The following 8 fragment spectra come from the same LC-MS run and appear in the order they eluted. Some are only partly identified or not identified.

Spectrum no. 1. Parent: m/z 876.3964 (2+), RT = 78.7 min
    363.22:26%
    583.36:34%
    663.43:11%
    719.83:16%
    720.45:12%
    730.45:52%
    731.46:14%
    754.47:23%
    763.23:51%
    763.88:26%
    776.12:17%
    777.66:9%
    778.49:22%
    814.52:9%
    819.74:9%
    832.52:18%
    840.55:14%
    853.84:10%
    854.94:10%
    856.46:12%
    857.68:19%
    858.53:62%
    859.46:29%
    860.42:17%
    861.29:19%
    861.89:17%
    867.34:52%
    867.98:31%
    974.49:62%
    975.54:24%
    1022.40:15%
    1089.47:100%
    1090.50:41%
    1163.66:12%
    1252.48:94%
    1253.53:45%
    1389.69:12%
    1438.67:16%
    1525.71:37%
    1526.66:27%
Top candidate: ILSWYDN[+0.9840]EFGYSTR
ID confidence: high
Monoisotopic mass: 1750.7839 Da | Error: -3.2 ppm | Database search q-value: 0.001
Peak assignments: 363.22: y3, 583.36: y5, 663.43: b5, 719.83: y11++, 730.45: y6, 731.46: y6 M+1, 754.47: y12-H2O++, 763.23: y12++, 778.49: b6, 859.46: y7, 860.42: y7 M+1, 867.34: precursor-H2O++, 974.49: y8, 975.54: y8 M+1, 1022.40: b8, 1089.47: y9, 1090.50: y9 M+1, 1252.48: y10, 1253.53: y10 M+1, 1389.69: b11, 1438.67: y11, 1525.71: y12, 1526.66: y12 M+1

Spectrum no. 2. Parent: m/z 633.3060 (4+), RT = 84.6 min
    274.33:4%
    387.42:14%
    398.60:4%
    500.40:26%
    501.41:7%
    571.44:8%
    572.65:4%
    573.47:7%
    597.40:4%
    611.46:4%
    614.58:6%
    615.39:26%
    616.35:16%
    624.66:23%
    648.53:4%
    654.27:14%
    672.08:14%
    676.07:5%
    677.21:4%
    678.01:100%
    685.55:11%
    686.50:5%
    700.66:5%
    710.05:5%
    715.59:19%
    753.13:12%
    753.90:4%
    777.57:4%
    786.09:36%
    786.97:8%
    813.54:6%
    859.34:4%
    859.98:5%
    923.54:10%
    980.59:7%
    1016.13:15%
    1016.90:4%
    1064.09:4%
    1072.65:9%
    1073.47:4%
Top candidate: Q[+0.9840]NC[+57.0215]DQFEKLGEYGFQNALIVR
ID confidence: low
Other possibilities: QN[+0.9840]C[+57.0215]DQFEKLGEYGFQNALIVR (very low); QNC[+57.0215]DQ[+0.9840]FEKLGEYGFQNALIVR (very low)
The doubt is over which residue is modified.
Peak assignments (best match): 274.33: y2, 387.42: y3, 500.40: y4, 501.41: y4 M+1, 571.44: y5, 611.46: b10++, 676.07: b11++, 685.55: y6, 686.50: y6 M+1, 786.09: b13++, 813.54: y7, 859.34: b14++, 923.54: b15++, 980.59: b16++, 1016.13: b17++, 1072.65: b18++

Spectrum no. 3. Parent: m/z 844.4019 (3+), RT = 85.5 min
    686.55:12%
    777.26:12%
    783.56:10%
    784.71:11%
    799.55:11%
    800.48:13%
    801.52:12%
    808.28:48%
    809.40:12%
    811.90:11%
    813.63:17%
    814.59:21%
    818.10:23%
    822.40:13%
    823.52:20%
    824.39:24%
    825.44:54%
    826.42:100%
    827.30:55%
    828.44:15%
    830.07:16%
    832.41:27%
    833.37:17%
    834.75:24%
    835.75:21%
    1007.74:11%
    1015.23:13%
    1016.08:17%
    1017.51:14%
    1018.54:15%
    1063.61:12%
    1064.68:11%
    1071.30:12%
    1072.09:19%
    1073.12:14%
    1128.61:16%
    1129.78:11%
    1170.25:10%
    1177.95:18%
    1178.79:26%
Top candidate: QNC[+57.0215]DQ[+0.9840]FEKLGEYGFQN[+0.9840]ALIVR
ID confidence: very low
Other possibilities: QN[+0.9840]C[+57.0215]DQFEKLGEYGFQN[+0.9840]ALIVR (very low); QNC[+57.0215]DQFEKLGEYGFQN[+0.9840]ALIVR at M+1 (very low); Q[+0.9840]NC[+57.0215]DQFEKLGEYGFQN[+0.9840]ALIVR (very low)
Peak assignments (best match): 686.55: y6, 814.59: y7, 1018.54: y9

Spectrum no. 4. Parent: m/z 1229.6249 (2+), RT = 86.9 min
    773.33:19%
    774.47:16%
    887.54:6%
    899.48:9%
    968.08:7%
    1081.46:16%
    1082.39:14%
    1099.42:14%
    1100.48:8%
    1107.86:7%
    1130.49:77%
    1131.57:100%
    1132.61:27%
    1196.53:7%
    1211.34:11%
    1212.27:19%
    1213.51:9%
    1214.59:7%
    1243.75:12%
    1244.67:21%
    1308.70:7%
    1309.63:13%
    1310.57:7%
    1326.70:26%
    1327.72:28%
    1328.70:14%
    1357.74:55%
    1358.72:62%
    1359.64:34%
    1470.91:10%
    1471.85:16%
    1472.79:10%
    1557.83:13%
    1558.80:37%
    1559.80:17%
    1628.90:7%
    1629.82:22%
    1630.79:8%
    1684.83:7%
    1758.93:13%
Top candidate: IELSGAQEASINLPFITADAN[+0.9840]GPK at M+1
ID confidence: moderate
Other possibilities: IELSGAQEASIN[+0.9840]LPFITADANGPK at M+1 (very low)
Peak assignments (best match): 887.54: y9, 899.48: b9, 1081.46: b11-H2O, 1131.57: y11, 1132.61: y11 M+1, 1196.53: b12-NH3, 1244.67: y12, 1308.70: b13-H2O, 1309.63: b13-NH3, 1310.57: b13-NH3 M+1, 1326.70: b13, 1358.72: y13, 1359.64: y13 M+1, 1471.85: y14, 1472.79: y14 M+1, 1558.80: y15, 1559.80: y15 M+1, 1629.82: y16, 1630.79: y16 M+1, 1758.93: y17

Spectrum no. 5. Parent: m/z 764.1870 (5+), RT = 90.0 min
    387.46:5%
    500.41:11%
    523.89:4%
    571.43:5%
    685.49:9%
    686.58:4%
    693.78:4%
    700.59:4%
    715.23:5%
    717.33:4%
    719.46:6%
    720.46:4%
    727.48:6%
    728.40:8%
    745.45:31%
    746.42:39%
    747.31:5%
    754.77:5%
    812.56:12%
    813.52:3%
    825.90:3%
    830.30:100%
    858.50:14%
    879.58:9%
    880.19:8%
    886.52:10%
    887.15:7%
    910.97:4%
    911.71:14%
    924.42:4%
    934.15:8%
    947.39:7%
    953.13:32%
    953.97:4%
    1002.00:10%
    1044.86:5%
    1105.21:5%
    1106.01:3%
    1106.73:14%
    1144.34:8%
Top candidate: HLVDEPQNLIKQNC[+57.0215]DQFEKLGEYGFQNALIVR at M+1
ID confidence: low
Other possibilities: HLVDEPQN[+0.9840]LIKQNC[+57.0215]DQFEKLGEYGFQNALIVR (very low); HLVDEPQNLIKQN[+0.9840]C[+57.0215]DQFEKLGEYGFQNALIVR (very low); HLVDEPQ[+0.9840]NLIKQNC[+57.0215]DQFEKLGEYGFQNALIVR (very low)
Peak assignments (best match): 387.46: y3, 500.41: y4, 523.89: b9++, 571.43: y5, 685.49: y6, 686.58: y6 M+1, 879.58: b22+++, 886.52: y22+++, 953.13: b24+++, 1002.00: b25+++, 1105.21: b18++

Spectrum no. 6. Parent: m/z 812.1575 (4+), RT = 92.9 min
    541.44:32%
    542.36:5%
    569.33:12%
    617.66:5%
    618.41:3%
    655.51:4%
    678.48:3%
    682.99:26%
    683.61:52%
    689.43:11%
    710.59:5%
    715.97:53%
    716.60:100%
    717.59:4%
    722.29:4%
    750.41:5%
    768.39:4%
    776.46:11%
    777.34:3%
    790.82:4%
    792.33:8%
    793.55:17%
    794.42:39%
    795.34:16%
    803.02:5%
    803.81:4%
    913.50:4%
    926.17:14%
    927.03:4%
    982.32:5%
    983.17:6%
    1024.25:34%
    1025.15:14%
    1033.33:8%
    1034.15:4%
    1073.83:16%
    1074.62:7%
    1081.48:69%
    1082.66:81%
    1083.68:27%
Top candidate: MKETAEAYLGEKVTEAVITVPAYFNDAQR at M+1
ID confidence: high
Monoisotopic mass: 3243.6122 Da | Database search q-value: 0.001
Peak assignments: 541.44: y9++, 750.41: y6, 776.46: b14++, 913.50: y7, 926.17: b17++, 1024.25: b28+++ or b19-H2O++, 1033.33: b19++, 1073.83: b20-H2O++, 1081.48: y9, 1082.66: b20++

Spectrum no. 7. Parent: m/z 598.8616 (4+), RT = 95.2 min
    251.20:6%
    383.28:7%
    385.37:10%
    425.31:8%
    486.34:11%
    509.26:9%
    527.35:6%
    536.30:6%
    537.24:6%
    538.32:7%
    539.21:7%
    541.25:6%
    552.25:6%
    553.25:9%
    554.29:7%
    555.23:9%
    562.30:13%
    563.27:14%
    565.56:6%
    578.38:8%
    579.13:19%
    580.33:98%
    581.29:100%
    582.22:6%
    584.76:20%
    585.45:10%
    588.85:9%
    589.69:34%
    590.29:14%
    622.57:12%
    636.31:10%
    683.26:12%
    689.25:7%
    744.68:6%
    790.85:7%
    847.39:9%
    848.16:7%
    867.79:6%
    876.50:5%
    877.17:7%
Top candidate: AAALSIIPTSTGAAKAVGLVLPELK at M+1
ID confidence: moderate
Peak assignments: 486.34: y4, 509.26: b6-H2O, 527.35: b6, 581.29: y5-H2O, 582.22: y5-H2O M+1, 584.76: y18+++, 622.57: y19+++ or b7-H2O, 683.26: y14++ or y21-H2O+++, 847.39: b19++, 876.50: y18++

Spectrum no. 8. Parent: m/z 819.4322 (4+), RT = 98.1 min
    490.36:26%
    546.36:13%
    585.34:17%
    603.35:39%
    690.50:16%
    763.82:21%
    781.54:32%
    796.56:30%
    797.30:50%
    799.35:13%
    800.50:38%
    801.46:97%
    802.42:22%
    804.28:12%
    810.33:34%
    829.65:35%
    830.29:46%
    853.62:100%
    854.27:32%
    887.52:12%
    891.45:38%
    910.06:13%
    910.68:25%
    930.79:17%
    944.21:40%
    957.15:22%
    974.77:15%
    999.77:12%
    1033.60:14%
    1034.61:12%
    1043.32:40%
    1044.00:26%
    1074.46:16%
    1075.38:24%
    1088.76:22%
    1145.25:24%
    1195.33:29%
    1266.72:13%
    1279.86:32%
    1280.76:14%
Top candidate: AGYTAIVSHRSGETEDTTIADLVVALGTGQIK at M+1
ID confidence: moderate
Peak assignments: 546.36: y5, 585.34: y6-H2O, 603.35: y6, 763.82: b22+++, 800.50: y16++, 853.62: b25+++, 891.45: b26+++, 944.21: b28+++, 1088.76: b21++, 1145.25: b22++, 1266.72: y13-H2O, 1279.86: b25++

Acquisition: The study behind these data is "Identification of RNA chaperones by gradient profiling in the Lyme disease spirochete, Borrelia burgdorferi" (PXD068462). Origin (species): Borreliella burgdorferi. Protease: trypsin. Instrument = LTQ Orbitrap Velos; fragmentation = CID. Fragments were measured at unit resolution, so match them within 0.5 m/z.